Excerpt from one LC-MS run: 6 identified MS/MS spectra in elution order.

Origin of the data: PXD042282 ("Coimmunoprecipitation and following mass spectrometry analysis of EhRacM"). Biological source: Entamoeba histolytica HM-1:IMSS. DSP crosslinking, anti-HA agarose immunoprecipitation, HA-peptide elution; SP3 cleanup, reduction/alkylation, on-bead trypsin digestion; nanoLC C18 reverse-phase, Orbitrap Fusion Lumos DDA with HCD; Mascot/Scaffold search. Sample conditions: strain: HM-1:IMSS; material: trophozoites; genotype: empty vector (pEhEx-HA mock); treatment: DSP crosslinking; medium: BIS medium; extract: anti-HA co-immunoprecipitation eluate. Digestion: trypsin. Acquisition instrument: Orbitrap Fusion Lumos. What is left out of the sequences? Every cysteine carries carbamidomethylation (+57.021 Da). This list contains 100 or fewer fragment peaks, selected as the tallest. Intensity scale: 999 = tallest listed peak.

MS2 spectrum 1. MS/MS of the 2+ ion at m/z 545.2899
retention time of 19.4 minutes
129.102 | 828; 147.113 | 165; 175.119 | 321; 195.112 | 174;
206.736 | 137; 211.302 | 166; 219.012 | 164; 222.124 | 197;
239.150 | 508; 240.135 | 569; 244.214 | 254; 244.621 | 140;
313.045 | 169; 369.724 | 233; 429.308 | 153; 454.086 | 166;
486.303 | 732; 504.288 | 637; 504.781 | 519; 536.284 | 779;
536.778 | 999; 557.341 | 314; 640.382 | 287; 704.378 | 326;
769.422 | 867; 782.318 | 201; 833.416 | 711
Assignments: 536.78 (precursor-NH3^2); 769.42 (y7-CH4SO); 536.28 (precursor-H2O^2); 486.30 (y4); 833.42 (y7); 240.14 (b2-NH3); 239.15 (b2-H2O); 704.38 (y6); 175.12 (y1); 557.34 (y5); 640.38 (y6-CH4SO)
Best candidate: QKEM(+15.99)APITR
ID confidence: 0.99

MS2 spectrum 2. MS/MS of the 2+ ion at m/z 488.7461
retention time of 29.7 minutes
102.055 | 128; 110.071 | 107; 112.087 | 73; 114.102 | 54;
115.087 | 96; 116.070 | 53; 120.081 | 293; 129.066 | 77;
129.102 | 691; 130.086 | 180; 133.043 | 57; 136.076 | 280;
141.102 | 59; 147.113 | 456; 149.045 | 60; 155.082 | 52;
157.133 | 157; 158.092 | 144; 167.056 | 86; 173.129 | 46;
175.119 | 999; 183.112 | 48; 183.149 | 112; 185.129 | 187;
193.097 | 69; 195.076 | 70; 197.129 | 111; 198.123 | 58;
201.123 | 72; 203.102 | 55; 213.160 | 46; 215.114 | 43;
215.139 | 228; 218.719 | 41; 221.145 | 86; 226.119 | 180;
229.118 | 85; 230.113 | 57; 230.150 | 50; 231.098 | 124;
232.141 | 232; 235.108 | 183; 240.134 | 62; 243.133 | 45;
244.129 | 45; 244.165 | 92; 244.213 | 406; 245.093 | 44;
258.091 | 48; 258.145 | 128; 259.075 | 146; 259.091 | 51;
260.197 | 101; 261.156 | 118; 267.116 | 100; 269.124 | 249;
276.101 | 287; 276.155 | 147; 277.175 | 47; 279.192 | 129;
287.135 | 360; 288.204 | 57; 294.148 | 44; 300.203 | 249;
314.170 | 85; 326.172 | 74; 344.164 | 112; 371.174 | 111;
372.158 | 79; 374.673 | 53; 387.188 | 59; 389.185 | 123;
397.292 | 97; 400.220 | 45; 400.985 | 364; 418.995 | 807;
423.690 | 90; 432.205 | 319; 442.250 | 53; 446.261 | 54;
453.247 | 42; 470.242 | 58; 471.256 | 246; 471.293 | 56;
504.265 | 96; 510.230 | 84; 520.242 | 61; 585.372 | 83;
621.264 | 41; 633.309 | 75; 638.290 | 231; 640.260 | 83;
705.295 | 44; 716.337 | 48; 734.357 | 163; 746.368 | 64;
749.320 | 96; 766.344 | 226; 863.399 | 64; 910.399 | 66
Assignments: 175.12 (y1); 432.21 (y7^2); 136.08 (Imm-Y); 232.14 (y2); 638.29 (y5); 766.34 (y6); 158.09 (y1-NH3); 183.15 (a2); 749.32 (y6-NH3); 423.69 (y7-NH3^2); 510.23 (y4); 112.09 (Imm-R-NH3); 863.40 (y7); 374.67 (y6-H2O^2); 215.11 (y2-NH3); 621.26 (y5-NH3)
Best candidate: LPQQYDGR
ID confidence: 0.95

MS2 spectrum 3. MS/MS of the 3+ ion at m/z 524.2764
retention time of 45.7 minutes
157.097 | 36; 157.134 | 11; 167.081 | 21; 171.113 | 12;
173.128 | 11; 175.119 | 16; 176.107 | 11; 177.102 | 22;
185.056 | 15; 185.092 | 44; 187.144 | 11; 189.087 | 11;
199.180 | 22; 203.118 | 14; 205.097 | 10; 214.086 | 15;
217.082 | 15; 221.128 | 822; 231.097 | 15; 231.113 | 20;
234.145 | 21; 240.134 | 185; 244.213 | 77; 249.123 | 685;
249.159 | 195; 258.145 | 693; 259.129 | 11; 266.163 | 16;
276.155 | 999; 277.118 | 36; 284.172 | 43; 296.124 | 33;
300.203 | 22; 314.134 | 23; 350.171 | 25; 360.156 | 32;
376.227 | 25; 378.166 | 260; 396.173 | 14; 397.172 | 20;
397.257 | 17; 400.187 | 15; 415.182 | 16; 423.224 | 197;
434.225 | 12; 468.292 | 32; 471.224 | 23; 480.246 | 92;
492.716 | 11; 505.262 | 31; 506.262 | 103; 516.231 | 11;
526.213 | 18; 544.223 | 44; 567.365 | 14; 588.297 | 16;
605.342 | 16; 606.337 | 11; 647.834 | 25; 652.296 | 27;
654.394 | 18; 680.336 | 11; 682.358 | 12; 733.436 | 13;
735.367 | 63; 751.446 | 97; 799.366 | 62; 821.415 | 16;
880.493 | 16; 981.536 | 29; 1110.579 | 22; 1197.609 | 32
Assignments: 249.16 (a2); 751.45 (y7); 284.17 (y2); 468.29 (y4); 1197.61 (y11); 981.54 (y9); 376.23 (y7^2); 647.83 (y12^2); 1110.58 (y10); 654.39 (y6); 397.26 (y3); 266.16 (y2-H2O); 880.49 (y8); 567.37 (y5); 733.44 (y7-H2O)
Best candidate: YIPSETEPSVALHK
ID confidence: 0.90

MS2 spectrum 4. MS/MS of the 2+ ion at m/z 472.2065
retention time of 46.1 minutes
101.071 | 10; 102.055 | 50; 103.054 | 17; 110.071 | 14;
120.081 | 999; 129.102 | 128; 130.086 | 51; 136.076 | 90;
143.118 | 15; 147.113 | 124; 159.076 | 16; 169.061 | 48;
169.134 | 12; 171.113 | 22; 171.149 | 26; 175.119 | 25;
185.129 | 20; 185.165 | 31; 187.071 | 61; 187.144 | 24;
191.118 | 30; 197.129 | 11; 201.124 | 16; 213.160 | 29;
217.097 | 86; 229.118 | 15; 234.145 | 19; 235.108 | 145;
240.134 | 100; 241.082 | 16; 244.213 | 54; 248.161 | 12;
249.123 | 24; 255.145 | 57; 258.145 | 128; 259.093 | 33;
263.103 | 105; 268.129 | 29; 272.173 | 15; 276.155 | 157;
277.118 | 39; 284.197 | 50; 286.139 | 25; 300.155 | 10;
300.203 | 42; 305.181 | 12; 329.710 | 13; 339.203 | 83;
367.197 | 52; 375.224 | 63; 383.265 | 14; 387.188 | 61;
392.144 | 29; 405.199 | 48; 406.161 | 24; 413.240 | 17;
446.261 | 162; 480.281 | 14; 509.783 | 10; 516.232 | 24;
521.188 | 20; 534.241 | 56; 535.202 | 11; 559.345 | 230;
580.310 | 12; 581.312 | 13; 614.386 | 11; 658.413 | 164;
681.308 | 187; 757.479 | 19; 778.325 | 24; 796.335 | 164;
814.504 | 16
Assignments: 120.08 (Imm-F); 681.31 (y5); 796.34 (y6); 276.16 (y2); 235.11 (a2); 258.15 (y2-H2O); 129.10 (y1-H2O); 147.11 (y1); 263.10 (b2); 387.19 (y3-H2O); 534.24 (y4); 130.09 (y1-NH3); 102.06 (Imm-E); 405.20 (y3); 277.12 (internal-FE); 259.09 (internal-EE); 392.14 (internal-DFE); 249.12 (internal-FE-CO); 516.23 (y4-H2O); 778.33 (y6-H2O); 406.16 (internal-FEE); 521.19 (internal-DFEE); 241.08 (internal-EE-H2O); 535.20 (internal-FEEE)
Best candidate: FDFEEEK
ID confidence: 0.99
Probable co-eluting peptide: EGVVLAVEK, 2+, precursor 472.28. Ions: 187.07 (b2); 286.14 (b3); 375.22 (y3); 446.26 (y4); 559.35 (y5); 658.41 (y6); 757.48 (y7); 814.50 (y8)

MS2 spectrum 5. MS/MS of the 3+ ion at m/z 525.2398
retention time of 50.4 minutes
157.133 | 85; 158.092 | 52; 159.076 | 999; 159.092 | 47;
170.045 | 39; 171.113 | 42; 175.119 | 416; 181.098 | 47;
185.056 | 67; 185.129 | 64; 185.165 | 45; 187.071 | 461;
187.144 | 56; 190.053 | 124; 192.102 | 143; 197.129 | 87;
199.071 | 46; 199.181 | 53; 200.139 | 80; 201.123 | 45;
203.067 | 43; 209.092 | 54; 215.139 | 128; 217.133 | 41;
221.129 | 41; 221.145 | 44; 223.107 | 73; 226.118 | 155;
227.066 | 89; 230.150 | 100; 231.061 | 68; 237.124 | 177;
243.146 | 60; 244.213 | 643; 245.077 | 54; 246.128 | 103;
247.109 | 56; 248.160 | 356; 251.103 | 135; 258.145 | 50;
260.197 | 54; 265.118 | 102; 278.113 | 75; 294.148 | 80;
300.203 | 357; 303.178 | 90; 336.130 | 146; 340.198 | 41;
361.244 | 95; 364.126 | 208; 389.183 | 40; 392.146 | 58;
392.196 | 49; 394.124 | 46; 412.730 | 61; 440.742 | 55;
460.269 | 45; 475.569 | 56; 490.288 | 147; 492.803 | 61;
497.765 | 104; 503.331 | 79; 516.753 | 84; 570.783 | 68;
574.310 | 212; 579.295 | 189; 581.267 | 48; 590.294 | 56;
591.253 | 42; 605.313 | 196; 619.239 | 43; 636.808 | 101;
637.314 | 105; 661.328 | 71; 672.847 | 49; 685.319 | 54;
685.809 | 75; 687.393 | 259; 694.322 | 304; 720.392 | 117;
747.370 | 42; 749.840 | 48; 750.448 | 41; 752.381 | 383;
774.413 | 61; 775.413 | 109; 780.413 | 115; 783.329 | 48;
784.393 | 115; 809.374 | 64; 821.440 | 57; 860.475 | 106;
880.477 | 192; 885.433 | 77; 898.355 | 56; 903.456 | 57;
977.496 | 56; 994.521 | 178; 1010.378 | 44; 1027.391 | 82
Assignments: 159.08 (a2); 187.07 (b2); 752.38 (y6); 248.16 (y2); 694.32 (y11^2); 605.31 (y5); 880.48 (y7); 579.30 (y9^2); 994.52 (y8); 490.29 (y4); 637.31 (y10^2+i); 497.77 (y8^2); 636.81 (y10^2); 230.15 (y2-H2O); 361.24 (y3); 685.81 (y11-NH3^2); 570.78 (y9-NH3^2); 392.15 (internal-FDE); 977.50 (y8-NH3); 440.74 (y7^2); 685.32 (y11-H2O^2); 749.84 (y12-H2O^2); 394.12 (internal-DDY)
Best candidate: GEDDYNKFDELTK
ID confidence: 0.99

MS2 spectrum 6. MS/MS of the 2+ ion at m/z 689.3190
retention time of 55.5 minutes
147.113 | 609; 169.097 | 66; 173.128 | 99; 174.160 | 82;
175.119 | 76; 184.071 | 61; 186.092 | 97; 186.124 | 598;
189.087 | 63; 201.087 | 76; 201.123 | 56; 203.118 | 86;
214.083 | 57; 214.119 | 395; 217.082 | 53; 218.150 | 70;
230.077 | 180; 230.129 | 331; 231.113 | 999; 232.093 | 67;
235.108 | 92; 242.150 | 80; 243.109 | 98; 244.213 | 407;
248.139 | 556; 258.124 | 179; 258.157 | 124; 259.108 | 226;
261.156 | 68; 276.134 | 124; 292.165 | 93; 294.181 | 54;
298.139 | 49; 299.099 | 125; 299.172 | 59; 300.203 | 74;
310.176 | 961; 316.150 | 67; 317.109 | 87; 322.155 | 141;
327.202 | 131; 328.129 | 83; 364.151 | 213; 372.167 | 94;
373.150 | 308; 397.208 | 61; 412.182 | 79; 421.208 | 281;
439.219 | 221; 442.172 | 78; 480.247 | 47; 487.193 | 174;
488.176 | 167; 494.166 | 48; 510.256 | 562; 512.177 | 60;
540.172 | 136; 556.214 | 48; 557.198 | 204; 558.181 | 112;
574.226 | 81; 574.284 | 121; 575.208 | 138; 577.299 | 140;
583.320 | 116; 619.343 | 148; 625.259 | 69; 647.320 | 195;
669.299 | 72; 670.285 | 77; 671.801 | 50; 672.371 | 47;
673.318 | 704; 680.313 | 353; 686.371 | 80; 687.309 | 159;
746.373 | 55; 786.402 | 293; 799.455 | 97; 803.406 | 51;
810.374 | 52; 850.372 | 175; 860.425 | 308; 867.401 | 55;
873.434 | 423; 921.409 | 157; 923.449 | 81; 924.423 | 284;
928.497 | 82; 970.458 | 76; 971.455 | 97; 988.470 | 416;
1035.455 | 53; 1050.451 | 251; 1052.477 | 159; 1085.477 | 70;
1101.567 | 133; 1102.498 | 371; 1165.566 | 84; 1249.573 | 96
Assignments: 310.18 (y2); 673.32 (y5); 147.11 (y1); 510.26 (y4); 248.14 (a2); 873.43 (y7); 988.47 (y8); 1102.50 (y9); 680.31 (precursor-H2O^2); 373.15 (b3-NH3); 786.40 (y6); 421.21 (y3-H2O); 1050.45 (b9-H2O); 259.11 (b2-NH3); 439.22 (y3); 364.15 (internal-YAE); 230.08 (internal-ND); 258.12 (b2-H2O); 850.37 (b7-H2O); 487.19 (b4-H2O); 488.18 (b4-NH3); 687.31 (b6-H2O); 921.41 (b8-H2O); 575.21 (b5-NH3); 299.10 (internal-NDS-H2O); 276.13 (b2); 173.13 (internal-SL-CO); 1249.57 (y10); 372.17 (b3-H2O); 292.17 (y2-H2O); 235.11 (internal-YA); 317.11 (internal-NDS); 574.23 (b5-H2O); 970.46 (y8-H2O); 201.09 (internal-AE); 1085.48 (y9-NH3); 316.15 (internal-DSL); 201.12 (internal-SL); 298.14 (internal-DSL-H2O)
Best candidate: QFNDSLYAEYK
ID confidence: 0.99
Probable co-eluting peptide: NVLQGGYPLDM(+15.99)R, 2+, precursor 689.84. Ions: 175.12 (y1); 214.12 (b2); 322.16 (y2); 327.20 (b3); 647.32 (y5); 867.40 (y7); 924.42 (y8); 1052.48 (y9); 1165.57 (y10)